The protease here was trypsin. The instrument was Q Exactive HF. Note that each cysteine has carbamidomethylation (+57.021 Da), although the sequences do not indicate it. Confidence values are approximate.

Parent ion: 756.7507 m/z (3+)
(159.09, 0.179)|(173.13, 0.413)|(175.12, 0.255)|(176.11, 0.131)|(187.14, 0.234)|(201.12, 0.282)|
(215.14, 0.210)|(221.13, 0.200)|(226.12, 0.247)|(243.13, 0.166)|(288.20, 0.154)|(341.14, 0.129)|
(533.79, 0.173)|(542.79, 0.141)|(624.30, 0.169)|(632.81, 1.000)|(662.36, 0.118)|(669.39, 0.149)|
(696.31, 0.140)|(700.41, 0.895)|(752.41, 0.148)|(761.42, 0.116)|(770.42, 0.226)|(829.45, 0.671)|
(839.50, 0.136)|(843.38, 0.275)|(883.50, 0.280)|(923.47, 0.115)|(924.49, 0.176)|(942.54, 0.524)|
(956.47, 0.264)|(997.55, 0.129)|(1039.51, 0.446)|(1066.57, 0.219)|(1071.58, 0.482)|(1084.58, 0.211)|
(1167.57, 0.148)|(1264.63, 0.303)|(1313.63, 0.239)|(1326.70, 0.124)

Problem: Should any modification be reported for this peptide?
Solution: No modifications to list.

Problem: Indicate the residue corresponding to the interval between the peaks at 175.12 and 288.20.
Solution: The distance between the peaks is 113.08, which fits the residue mass of leucine or isoleucine (L/I), 113.08.

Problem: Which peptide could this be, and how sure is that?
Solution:
1) AFSHLTLLNSLELEGNQIIR - 0.99

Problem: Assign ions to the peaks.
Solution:
173.13	int SL-CO
175.12	y(1)
187.14	int LT-CO
201.12	int SL
215.14	int LT
243.13	int LE
288.20	y(2)
533.79	b(10)-H2O++
542.79	b(10)++
700.41	y(6)
752.41	b(7)-H2O
770.42	b(7)
829.45	y(7)
883.50	b(8)
942.54	y(8)
997.55	b(9)
1066.57	b(10)-H2O
1071.58	y(9)
1084.58	b(10)
1326.70	b(12)

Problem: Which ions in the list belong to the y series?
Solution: y1, y2, y6, y7, y8 and y9.

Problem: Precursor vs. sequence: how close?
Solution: Calculated m/z: 756.7497; error: +1.3 ppm.